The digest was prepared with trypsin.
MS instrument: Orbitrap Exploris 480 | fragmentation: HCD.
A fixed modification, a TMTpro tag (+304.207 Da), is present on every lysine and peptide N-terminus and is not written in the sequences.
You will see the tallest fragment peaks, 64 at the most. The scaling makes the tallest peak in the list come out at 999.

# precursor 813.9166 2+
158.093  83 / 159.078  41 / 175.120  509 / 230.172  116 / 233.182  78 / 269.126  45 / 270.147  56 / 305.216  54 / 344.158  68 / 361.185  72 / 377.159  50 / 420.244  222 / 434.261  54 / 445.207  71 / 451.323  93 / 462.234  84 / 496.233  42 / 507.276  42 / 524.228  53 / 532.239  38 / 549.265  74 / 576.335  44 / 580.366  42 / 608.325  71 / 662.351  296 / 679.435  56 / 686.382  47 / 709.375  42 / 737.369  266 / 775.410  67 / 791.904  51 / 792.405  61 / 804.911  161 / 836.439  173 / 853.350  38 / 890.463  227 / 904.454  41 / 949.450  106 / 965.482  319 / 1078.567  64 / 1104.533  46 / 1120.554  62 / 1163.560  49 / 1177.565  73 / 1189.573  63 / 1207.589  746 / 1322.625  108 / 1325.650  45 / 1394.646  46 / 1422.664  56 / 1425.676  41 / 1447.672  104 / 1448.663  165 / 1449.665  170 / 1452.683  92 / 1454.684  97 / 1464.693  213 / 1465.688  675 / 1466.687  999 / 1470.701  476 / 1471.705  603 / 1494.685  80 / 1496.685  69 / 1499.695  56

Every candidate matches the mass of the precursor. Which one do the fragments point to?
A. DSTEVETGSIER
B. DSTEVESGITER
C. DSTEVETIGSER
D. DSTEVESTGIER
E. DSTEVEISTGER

E, sequence DSTEVEISTGER.

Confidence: confident
Ions assigned: {"y11": 1207.589, "y1": 175.120, "b6": 965.482, "y6": 662.351, "b4": 737.369, "y8": 890.463, "b1": 420.244, "b5": 836.439, "precursor-H2O^2": 804.911, "y4": 462.234, "y1-NH3": 158.093, "y5": 549.265, "y3": 361.185, "b3": 608.325, "y4-NH3": 445.207, "y3-NH3": 344.158, "b7": 1078.567, "y11-H2O": 1189.573, "y10": 1120.554, "tag ion": 305.216, "a4": 709.375, "b2": 507.276, "TG internal": 159.078, "y5-NH3": 532.239}